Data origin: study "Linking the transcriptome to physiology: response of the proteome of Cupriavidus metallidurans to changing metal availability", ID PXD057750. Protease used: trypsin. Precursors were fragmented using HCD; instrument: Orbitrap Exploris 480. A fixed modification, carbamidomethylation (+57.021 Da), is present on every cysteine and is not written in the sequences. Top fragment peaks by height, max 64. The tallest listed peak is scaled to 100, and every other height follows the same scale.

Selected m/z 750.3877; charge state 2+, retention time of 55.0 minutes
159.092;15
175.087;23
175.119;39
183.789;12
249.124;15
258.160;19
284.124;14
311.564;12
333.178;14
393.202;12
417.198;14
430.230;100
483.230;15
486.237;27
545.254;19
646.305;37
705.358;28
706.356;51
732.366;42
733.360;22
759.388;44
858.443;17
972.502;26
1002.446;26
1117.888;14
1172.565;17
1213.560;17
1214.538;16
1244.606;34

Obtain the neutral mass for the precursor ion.
The expression (m/z − 1.00728) × 2 evaluates to 1498.761 Da.

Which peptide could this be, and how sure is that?
AAIGSQNVLTDPADK
Reliability: 99%
Alternatives: none

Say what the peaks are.
284.124: int DPA | 333.178: y3+ | 430.230: y4+ | 545.254: y5+ | 646.305: y6+ | 706.356: y14-NH3++ | 759.388: y7+ | 858.443: y8+ | 972.502: y9+ | 1244.606: y12+

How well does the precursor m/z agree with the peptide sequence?
The computed m/z is 750.3886; the error is therefore -1.3 ppm.

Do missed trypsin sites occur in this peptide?
No, none.

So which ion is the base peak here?
That's y4+ at m/z 430.230, in other words the last 4 residues (PADK), charge 1+.

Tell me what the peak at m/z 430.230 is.
The peak at m/z 430.230 is assigned to y4+, which represents the last 4 residues (PADK), charge 1+.